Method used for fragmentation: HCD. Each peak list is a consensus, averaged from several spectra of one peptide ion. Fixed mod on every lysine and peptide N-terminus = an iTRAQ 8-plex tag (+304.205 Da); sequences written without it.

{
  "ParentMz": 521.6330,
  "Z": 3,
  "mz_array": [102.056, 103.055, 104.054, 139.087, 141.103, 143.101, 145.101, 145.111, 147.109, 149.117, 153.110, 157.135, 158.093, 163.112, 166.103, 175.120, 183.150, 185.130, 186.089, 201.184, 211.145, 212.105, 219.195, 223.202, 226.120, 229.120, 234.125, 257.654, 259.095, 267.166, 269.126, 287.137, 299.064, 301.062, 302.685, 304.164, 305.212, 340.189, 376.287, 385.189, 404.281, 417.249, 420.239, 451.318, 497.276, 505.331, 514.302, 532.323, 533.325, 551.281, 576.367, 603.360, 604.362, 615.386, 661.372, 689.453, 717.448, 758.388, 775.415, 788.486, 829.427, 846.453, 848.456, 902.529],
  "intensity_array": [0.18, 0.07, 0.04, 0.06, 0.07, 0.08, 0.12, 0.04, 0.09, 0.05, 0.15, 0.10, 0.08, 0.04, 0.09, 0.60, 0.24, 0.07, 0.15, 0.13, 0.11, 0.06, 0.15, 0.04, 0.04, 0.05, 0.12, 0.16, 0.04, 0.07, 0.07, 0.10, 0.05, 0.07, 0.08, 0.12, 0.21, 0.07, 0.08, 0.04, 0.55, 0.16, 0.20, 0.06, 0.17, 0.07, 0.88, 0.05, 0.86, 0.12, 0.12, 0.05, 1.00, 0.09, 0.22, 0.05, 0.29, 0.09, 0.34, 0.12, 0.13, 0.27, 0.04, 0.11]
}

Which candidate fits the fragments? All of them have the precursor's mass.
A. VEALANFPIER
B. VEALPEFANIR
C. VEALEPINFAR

The peptide is VEALANFPIER (A). The b and y ion matches total 14 for A, 6 for B and 6 for C.

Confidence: 99%
Fragment assignments: y1 175.120 | y2 304.164 | y3 417.249 | y4 514.302 | y4 2+ 257.654 | y5 661.372 | y6 775.415 | y7 846.453 | b1 404.281 | b2 533.325 | b3 604.362 | b4 717.448 | b5 788.486 | b6 902.529 | y1-NH3 158.093 | y2-NH3 287.137 | y4-NH3 497.276 | y6-NH3 758.388 | y7-NH3 829.427 | a1 376.287 | a2 505.331 | a3 576.367 | a4 689.453 | internal AL-CO 157.135 | internal PI-CO 183.150 | internal AL 185.130 | internal AN 186.089 | internal PI 211.145 | internal PIE 340.189 | imm E 102.056 | tag ion 305.212